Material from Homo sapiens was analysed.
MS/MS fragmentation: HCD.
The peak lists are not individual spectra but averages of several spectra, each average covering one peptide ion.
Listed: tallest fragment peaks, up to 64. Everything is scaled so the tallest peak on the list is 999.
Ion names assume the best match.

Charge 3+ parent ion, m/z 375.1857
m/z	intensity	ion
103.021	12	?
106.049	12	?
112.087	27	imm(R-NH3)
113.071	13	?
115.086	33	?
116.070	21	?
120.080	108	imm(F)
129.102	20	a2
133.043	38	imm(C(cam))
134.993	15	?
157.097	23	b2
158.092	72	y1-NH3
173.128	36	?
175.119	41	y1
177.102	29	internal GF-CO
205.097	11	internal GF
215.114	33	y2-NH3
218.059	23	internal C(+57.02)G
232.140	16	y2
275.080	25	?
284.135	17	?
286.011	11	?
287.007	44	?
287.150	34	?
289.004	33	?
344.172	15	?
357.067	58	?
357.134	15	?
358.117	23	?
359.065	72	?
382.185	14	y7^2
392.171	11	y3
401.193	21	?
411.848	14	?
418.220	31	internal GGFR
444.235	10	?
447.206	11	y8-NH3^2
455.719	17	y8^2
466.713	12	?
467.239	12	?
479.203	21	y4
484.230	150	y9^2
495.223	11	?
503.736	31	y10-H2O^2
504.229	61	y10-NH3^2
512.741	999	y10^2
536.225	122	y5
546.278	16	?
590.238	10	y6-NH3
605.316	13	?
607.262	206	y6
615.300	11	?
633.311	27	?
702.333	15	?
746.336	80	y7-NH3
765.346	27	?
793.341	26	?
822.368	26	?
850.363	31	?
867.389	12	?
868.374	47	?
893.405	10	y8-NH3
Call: VGGFRAGSC(+57.02)GR
Posterior probability: 99%
Calculated mass: 1122.5353 Da
Backbone bonds with an ion: 10 of 10
From protein: Keratin, type II cuticular Hb5 (KRT85, P78386)
Organism: Homo sapiens
Order not fixed by the main ion series: none